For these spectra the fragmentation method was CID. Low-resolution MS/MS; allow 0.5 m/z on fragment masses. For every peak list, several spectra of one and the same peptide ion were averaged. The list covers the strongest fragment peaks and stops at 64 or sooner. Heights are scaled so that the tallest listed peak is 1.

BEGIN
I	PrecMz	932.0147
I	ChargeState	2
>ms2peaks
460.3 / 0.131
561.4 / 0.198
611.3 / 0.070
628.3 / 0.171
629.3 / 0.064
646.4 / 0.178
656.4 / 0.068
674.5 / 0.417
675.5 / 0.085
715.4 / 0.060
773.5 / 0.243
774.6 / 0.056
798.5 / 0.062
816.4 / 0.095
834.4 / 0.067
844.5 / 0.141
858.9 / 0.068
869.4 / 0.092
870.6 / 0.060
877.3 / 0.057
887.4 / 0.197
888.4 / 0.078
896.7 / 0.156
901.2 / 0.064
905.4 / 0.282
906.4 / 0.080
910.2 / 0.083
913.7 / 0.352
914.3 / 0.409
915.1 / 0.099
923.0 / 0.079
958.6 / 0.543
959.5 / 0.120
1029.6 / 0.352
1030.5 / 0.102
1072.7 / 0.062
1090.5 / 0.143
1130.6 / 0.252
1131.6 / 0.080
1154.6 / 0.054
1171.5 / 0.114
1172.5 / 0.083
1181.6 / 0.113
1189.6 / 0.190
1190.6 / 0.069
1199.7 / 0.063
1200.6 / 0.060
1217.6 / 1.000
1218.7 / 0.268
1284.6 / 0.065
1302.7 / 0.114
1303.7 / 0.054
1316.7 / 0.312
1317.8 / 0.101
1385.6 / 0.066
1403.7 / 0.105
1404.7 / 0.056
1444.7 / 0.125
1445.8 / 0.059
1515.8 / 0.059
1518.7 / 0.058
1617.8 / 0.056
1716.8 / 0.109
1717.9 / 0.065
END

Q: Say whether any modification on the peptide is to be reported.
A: No, nothing to report.

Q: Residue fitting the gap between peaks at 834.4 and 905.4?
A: Spacing 71.0 -> alanine (A), residue mass 71.0.

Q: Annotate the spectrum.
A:
460.3,y4
561.4,y5 +T
674.5,y6 +L
773.5,y7 +V
844.5,y8 +A
958.6,y9 +N
1029.6,y10 +A
1130.6,y11 +T
1217.6,y12 +S
1316.7,y13 +V
1444.7,y14 +Q
1515.8,y15 +A
646.4,b6
834.4,b8 +ST
905.4,b9 +A
1090.5,b11 +NA
1189.6,b12 +V
1302.7,b13 +L
1403.7,b14 +T
1518.7,b15 +D
1617.8,b16 +V
1716.8,b17 +V
656.4,y6-H2O
1199.7,y12-H2O
628.3,b6-H2O
715.4,b7-H2O
816.4,b8-H2O
887.4,b9-H2O
1284.6,b13-H2O
1385.6,b14-H2O
923.0,prec-H2O 2+
675.5,y6 13C
774.6,y7 13C
906.4,b9 13C
959.5,y9 13C
1030.5,y10 13C
1131.6,y11 13C
1190.6,b12 13C
1218.7,y12 13C
1303.7,b13 13C
1317.8,y13 13C
1404.7,b14 13C
1445.8,y14 13C
1717.9,b17 13C

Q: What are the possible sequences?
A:
1. FTVAQVSTANAVLTDVVK: near certain, 99%

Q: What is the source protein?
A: Probable sulfite reductase [NADPH] flavoprotein component (SPCC584.01c, Q09878), residues 412 to 429.

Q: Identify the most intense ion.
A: m/z 1217.6 is labelled y12, which refers to the last 12 residues (STANAVLTDVVK), charge 1+.

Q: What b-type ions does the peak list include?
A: b6, b8, b9, b11, b12, b13, b14, b15, b16 and b17.

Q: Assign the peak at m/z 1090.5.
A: The identity of the m/z 1090.5 peak is b11: the first 11 residues (FTVAQVSTANA), charge 1+.